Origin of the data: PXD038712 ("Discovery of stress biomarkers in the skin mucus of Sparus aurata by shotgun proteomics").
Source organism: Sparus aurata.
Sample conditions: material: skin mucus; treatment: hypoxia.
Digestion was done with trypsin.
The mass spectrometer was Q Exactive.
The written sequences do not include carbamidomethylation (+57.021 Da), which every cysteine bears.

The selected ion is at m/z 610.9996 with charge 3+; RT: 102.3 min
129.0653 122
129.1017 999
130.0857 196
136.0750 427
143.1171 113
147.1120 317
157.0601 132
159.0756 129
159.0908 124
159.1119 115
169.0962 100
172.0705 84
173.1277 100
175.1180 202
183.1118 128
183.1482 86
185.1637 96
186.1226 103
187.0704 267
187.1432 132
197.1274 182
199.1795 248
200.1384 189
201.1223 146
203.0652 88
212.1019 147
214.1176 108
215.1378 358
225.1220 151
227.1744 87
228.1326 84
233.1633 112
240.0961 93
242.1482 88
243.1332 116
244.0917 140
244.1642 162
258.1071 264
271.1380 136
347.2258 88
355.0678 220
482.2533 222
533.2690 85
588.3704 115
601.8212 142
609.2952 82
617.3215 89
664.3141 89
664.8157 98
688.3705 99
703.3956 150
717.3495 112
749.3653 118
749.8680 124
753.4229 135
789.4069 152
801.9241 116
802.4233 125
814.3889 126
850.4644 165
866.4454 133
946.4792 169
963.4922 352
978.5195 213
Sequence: QVDLGGGLKPPGFYVQR
Reliability: fairly high
PTMs: none
Elemental formula: C84H131N23O23
Precursor mass error: -1.0 ppm
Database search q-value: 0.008
Protein: E3 ubiquitin-protein ligase (HECTD1, A0A671UDV7)
Protein positions: 2162-2178
Protein's organism: Sparus aurata
Peaks accounted for: 136.0750 (imm(Y)), 172.0705 (internal GGG), 175.1180 (y1), 200.1384 (a2), 228.1326 (b2), 482.2533 (y8(2+)), 609.2952 (b7-18), 688.3705 (y13(2+)), 802.4233 (y15(2+)), 850.4644 (b9-18), 866.4454 (y7), 946.4792 (y8-17), 963.4922 (y8)